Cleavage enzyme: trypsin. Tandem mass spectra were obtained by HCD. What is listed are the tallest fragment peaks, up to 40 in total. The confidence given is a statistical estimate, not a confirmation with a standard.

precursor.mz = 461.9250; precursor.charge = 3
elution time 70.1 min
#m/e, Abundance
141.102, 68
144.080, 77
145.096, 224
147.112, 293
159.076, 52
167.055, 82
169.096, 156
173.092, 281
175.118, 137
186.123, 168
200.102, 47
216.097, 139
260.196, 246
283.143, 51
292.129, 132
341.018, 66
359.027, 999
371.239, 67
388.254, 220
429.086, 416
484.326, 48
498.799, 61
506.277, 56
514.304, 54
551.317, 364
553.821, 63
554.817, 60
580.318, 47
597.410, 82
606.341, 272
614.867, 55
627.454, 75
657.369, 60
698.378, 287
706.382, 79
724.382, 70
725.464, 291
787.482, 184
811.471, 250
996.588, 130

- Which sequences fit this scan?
  ATSQK(cam)LFYGALK, probability 90%

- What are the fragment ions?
  - a2, 145.096
- y1, 147.112
- b2, 173.092
- int. SQ, 216.097
- y2, 260.196
- int. YGA, 292.129
- y4, 388.254
- y8++, 498.799
- y5, 551.317
- y10++, 606.341
- y6, 698.378
- y7, 811.471
- y8, 996.588

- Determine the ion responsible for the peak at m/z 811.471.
  m/z 811.471: y7, the last 7 residues (LFYGALK), charge 1+.

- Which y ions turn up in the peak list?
  y1, y2, y4, y5, y6, y7, y8 and y10.

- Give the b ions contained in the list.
  b2.

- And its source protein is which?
  Small ribosomal subunit protein uS7 (rpsG, Q6MJ12, Bdellovibrio bacteriovorus), residues 37 to 48.